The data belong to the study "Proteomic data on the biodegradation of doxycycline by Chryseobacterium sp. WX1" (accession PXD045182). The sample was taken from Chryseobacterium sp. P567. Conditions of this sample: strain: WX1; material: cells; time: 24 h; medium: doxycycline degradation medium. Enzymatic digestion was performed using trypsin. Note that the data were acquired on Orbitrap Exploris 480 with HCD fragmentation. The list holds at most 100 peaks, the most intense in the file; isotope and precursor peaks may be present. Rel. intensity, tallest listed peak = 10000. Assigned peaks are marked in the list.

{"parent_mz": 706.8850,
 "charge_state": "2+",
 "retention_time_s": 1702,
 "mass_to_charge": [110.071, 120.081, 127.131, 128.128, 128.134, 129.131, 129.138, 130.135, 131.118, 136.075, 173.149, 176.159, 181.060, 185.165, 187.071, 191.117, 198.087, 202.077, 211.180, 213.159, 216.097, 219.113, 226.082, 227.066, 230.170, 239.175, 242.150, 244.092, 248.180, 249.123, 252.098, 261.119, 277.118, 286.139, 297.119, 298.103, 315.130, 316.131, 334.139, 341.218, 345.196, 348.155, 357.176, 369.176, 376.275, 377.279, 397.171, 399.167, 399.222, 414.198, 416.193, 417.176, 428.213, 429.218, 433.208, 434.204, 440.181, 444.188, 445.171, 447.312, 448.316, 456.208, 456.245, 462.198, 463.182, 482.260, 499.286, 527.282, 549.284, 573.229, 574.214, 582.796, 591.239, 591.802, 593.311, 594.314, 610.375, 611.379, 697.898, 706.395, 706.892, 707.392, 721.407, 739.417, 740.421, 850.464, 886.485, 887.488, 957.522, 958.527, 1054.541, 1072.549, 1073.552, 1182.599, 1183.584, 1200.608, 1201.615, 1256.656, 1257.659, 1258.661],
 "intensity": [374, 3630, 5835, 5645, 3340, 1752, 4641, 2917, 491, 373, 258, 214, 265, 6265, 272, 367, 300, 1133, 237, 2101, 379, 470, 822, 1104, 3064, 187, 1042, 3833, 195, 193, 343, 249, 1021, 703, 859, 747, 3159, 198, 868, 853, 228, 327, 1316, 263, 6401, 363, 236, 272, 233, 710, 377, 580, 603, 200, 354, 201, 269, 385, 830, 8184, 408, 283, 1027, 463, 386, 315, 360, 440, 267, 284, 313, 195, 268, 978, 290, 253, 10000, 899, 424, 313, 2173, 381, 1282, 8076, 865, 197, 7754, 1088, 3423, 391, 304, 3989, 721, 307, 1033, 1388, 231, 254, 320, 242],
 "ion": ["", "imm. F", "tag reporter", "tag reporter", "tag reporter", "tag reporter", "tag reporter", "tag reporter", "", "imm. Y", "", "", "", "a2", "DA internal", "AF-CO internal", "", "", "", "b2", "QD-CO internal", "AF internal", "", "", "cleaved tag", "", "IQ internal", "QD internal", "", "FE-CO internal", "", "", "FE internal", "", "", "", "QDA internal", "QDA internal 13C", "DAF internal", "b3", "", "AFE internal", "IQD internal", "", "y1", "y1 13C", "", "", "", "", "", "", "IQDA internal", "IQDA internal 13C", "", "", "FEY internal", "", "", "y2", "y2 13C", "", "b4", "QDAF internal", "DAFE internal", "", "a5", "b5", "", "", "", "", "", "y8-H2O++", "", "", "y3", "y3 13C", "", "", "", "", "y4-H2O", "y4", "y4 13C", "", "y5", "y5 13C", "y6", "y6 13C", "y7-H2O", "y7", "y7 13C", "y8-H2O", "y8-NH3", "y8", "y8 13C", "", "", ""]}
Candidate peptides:
  VIQDAFEYAK(tmt) (very high)
PTMs: a TMT 6/10/11-plex tag on K10; Elemental formula: C63[13C]4H102N13[15N]O19; Monoisotopic mass: 1411.7550 Da; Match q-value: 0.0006; Precursor neutral mass: 1411.755 Da; Stretches of unproven order: V1-I2